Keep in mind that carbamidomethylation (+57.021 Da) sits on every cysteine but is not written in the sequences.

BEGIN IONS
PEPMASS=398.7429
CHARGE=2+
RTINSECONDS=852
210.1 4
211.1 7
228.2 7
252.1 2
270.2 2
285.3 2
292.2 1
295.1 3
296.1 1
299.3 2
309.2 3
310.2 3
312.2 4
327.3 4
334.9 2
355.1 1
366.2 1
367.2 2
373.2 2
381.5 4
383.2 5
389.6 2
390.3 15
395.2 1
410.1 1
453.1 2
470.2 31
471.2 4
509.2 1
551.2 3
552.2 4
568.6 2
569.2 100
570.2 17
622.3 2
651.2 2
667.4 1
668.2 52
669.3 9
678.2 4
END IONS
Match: KVVSAHR 99%
Elemental formula: C34H61N13O9 | Calculated mass: 795.4715 Da | Precursor error: -0.3 ppm | Share of listed intensity explained: 82% | Bond coverage: 6 of 6 | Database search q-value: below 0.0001 | From protein: N5-carboxyaminoimidazole ribonucleotide mutase (purE, P12044) | Location: 35-41 | Order not shown by the fragments: none
Identified fragments: 210.1 (b2-H2O), 211.1 (b2-NH3), 228.2 (b2), 295.1 (y2-NH3), 299.3 (a3), 309.2 (b3-H2O), 310.2 (b3-NH3), 312.2 (y2), 327.3 (b3), 383.2 (y3), 470.2 (y4), 471.2 (y4 13C), 551.2 (y5-H2O), 569.2 (y5), 570.2 (y5 13C), 622.3 (b6), 668.2 (y6), 669.3 (y6 13C)

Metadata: The sample material stems from Bacillus subtilis subsp. subtilis NCIB 3610 = ATCC 6051 = DSM 10. Conditions of this sample: strain: NCIB 3610; material: pellicle biofilm cells; time: 28 h. enzyme=trypsin. Fragmentation mode: HCD. Fragments were measured at unit resolution, so match them within 0.5 m/z.